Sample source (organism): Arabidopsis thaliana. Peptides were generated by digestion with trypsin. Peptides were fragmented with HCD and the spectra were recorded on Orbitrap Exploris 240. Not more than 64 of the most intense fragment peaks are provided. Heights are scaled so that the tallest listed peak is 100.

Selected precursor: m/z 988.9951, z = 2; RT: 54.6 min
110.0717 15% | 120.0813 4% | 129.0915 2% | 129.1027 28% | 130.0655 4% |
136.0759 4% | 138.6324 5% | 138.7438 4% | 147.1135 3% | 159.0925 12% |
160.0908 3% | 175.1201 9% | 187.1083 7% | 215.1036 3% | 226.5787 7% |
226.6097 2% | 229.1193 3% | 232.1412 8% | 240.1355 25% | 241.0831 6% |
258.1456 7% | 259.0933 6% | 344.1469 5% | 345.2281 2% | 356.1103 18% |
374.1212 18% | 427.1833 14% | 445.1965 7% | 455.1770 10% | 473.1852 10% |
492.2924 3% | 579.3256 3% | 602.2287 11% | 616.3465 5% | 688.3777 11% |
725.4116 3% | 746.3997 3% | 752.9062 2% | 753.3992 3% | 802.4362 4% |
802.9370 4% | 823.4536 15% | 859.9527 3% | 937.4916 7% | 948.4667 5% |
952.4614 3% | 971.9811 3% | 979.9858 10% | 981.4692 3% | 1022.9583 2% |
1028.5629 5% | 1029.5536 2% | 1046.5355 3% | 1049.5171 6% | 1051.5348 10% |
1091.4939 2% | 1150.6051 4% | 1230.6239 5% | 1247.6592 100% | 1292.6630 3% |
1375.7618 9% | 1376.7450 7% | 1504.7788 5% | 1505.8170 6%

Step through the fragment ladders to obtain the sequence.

The precursor, m/z 988.9951 with charge state 2+, has neutral mass 1975.976 Da.

The y-ion series, read from the C-terminus, with a start of 19.018 (water plus a proton):
y1 175.1201: +156.1023 = R
y2 232.1412: +57.0211 = G
y3 345.2281: +113.0869 = L/I
y4 492.2924: +147.0643 = F
y5 579.3256: +87.0332 = S
y7 823.4536: +244.1280 = possibly F + P, or L/I + M
y8 937.4916: +114.0380 = N
y9 1051.5348: +114.0432 = N
y10 1150.6051: +99.0703 = V
y11 1247.6592: +97.0541 = P
y12 1375.7618: +128.1026 = K
From the final y ion to the whole peptide (MH+): 601.22 = a gap, not read here

b fragments, read from the N-terminus, starting with one proton (1.007):
b2 259.0933: +258.0860 = a mass that would fit E + E
b3 374.1212: +115.0279 = D
b4 473.1852: +99.0640 = V
b5 602.2287: +129.0435 = E

So far the sequence reads [258.0860]DVEKPVNN[244.1280]SFLGR, with masses in place of the unread parts. I and L are not distinguished.

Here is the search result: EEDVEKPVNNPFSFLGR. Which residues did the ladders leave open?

258.0860: EE, 258.085 by calculation
244.1280: PF, 244.121 by calculation
Its calculated mass is 1975.964 Da, and the precursor gives 1975.976.

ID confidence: 99%
Fragment matches:
* 175.12 = y1
* 232.14 = y2
* 345.23 = y3
* 492.29 = y4
* 579.33 = y5
* 823.45 = y7
* 937.49 = y8
* 1051.53 = y9
* 1150.61 = y10
* 1247.66 = y11
* 1375.76 = y12
* 688.38 = y12²⁺
* 1504.78 = y13
* 752.91 = y13²⁺
* 802.44 = y14²⁺
* 859.95 = y15²⁺
* 259.09 = b2
* 374.12 = b3
* 473.19 = b4
* 602.23 = b5
* 1230.62 = y11-NH3
* 241.08 = b2-H2O
* 356.11 = b3-H2O
* 455.18 = b4-H2O
* 445.20 = a4
* 979.99 = p-H2O²⁺
* 187.11 = int. DV-CO
* 215.10 = int. DV
* 229.12 = int. VE
* 240.14 = int. EK-H2O
* 258.15 = int. EK
* 344.15 = int. EDV
* 120.08 = imm(F)
* 802.94 = y14²⁺+i